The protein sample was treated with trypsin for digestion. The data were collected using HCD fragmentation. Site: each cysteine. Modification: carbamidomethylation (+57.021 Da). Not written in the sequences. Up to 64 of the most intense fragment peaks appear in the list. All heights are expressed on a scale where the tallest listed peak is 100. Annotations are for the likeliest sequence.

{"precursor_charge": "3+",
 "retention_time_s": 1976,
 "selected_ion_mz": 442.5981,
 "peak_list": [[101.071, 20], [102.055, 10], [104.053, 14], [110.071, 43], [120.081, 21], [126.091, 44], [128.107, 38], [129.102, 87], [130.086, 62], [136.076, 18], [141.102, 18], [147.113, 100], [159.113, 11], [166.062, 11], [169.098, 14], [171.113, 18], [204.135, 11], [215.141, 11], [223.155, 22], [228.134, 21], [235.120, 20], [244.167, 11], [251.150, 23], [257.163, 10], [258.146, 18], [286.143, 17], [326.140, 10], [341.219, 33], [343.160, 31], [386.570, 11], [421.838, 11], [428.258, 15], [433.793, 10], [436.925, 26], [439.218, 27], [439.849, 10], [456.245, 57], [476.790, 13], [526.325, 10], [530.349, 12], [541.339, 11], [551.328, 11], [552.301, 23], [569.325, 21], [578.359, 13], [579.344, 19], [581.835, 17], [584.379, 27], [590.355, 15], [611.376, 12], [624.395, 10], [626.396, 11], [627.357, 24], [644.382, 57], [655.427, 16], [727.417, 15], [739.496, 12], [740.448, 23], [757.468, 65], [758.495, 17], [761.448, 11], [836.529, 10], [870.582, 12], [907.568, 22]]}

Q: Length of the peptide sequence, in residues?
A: Its length is 11 residues.

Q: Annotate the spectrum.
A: 147.113 [y1 +K], 530.349 [y4 +RVQ], 644.382 [y5 +N], 757.468 [y6 +L], 171.113 [b1 +[Acetyl]-K], 228.134 [b2 +G], 343.160 [b3 +D], 456.245 [b4 +L], 569.325 [b5 +L], 476.790 [b8^2+ +LNR], 526.325 [b9^2+ +V], 590.355 [b10^2+ +Q], 129.102 [y1-18], 130.086 [y1-17], 258.146 [y2-17], 257.163 [y4-17^2+], 627.357 [y5-17], 740.448 [y6-17], 326.140 [b3-17], 439.218 [b4-17], 551.328 [b5-18], 552.301 [b5-17], 581.835 [b10-17^2+], 436.925 [prec-17^3+], 341.219 [LLN internal], 101.071 [Q immonium]

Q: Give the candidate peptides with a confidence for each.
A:
1) [Acetyl]-KGDLLLNRVQK (almost certain, 99%)

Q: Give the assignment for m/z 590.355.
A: m/z 590.355 is b10^2+: the first 10 residues (KGDLLLNRVQ), charge 2+.

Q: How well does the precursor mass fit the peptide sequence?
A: The calculated value is m/z 442.6015, and the resulting error is -7.7 ppm.

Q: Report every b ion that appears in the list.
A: b1, b2, b3, b4, b5, b8, b9 and b10.